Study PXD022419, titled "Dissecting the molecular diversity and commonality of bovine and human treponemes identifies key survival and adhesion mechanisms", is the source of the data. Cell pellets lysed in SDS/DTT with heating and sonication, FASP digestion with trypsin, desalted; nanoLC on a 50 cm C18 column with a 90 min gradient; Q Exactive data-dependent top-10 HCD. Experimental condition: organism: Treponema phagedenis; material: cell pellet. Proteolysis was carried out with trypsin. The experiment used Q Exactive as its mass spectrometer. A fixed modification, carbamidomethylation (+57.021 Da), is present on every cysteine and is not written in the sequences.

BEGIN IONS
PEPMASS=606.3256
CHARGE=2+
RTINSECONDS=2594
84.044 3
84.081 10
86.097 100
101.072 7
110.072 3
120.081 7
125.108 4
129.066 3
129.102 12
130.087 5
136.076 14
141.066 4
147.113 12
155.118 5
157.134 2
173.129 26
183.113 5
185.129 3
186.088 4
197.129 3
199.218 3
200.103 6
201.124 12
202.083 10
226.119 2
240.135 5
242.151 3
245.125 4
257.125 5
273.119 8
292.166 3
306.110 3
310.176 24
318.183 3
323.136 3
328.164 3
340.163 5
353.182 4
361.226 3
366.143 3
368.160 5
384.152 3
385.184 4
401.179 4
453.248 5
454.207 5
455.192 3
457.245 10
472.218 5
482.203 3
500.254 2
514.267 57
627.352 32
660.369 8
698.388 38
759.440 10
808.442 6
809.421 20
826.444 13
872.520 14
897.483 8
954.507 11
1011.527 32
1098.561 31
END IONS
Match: LSGGAQAIGFYK [99%]
Modified residues: none
Error: +1.7 ppm
Explained intensity: 82%
Bonds covered: 11 of 11
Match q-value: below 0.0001
Protein match: Membrane protein insertase YidC (yidC, A0A0B7GU02)
Residues: 158-169
Measured neutral mass: 1210.637 Da
Order not fixed by the main ion series: none
Explained peaks: 84.04 imm. Q-NH3; 84.08 imm. K-NH3; 86.10 imm. L/I; 101.07 imm. Q; 120.08 imm. F; 129.07 internal GA; 129.10 y1-H2O; 130.09 y1-NH3; 136.08 imm. Y; 147.11 y1; 157.13 internal AI-CO; 173.13 a2; 183.11 b2-H2O; 185.13 internal AI; 186.09 internal GGA; 200.10 internal AQ; 201.12 b2; 202.08 internal SGG; 240.14 b3-H2O; 242.15 internal AIG; 257.13 internal GAQ; 273.12 internal SGGA; 292.17 y2-H2O; 310.18 y2; 318.18 internal IGF; 328.16 internal GAQA; 368.16 internal GFY; 457.25 y3; 514.27 b6; 627.35 y5; 698.39 b8; 809.42 y7-NH3; 826.44 y7; 897.48 y8; 954.51 y9; 1011.53 y10; 1098.56 y11